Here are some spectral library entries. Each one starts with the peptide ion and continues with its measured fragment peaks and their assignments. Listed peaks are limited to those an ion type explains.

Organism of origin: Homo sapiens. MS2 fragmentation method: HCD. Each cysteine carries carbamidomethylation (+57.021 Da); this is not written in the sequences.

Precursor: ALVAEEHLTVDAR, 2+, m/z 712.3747
```text
peak 110.07 5 = imm. H
peak 143.12 8 = internal-VA-CO
peak 157.13 17 = a2
peak 158.09 3 = y1-NH3
peak 171.11 7 = internal-VA
peak 175.12 9 = y1
peak 185.13 24 = b2
peak 201.08 3 = internal-AE
peak 229.13 4 = y2-NH3
peak 246.15 100 = y2
peak 251.15 2 = internal-HL
peak 284.19 13 = b3
peak 300.15 3 = internal-VAE
peak 330.13 2 = internal-AEE
peak 355.23 3 = b4
peak 361.18 5 = y3
peak 406.22 3 = y7++
peak 460.25 3 = y4
peak 526.26 3 = y9-H2O++
peak 561.29 18 = y5
peak 570.78 9 = y10++
peak 613.32 2 = b6
peak 620.31 12 = y11++
peak 674.37 14 = y6
peak 703.36 2 = precursor-H2O++
peak 722.37 3 = a7
peak 750.37 8 = b7
peak 794.40 3 = y7-NH3
peak 811.43 17 = y7
peak 835.45 2 = a8
peak 863.45 8 = b8
peak 922.46 3 = y8-H2O
peak 940.47 13 = y8
peak 964.50 3 = b9
peak 1045.55 2 = b10-H2O
peak 1069.51 14 = y9
peak 1140.55 20 = y10
peak 1160.57 2 = b11-H2O
peak 1178.59 14 = b11
peak 1239.62 5 = y11
```
Confidence: 0.99